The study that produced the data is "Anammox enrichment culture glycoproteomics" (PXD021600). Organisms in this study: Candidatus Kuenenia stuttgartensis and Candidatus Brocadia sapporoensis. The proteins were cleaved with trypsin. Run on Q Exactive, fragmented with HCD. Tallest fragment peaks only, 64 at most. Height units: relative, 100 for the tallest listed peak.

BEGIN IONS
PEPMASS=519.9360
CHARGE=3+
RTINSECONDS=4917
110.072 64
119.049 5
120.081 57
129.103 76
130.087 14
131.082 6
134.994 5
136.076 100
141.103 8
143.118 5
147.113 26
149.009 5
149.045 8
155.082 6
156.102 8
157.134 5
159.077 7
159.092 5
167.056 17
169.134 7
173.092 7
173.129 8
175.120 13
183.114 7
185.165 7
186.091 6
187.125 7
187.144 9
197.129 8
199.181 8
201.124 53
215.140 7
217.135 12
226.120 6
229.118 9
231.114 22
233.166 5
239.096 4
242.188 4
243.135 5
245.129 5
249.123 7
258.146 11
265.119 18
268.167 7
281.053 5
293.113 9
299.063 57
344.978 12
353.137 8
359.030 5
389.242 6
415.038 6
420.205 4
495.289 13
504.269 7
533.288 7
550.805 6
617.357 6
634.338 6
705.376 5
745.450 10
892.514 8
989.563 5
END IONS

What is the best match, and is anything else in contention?
EFYEPFKIDLEK, 0.99

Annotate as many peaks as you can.
immonium F: 120.081
y1-18: 129.103
y1-17: 130.087
immonium Y: 136.076
y1: 147.113
a2: 249.123
y2-18: 258.146
y3: 389.242
y8^2: 495.289
y4: 504.269
y9-18^2: 550.805
y5: 617.357
y6: 745.450
y7: 892.514
y8: 989.563

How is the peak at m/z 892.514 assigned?
The m/z 892.514 peak is y7, meaning the last 7 residues (FKIDLEK), charge 1+.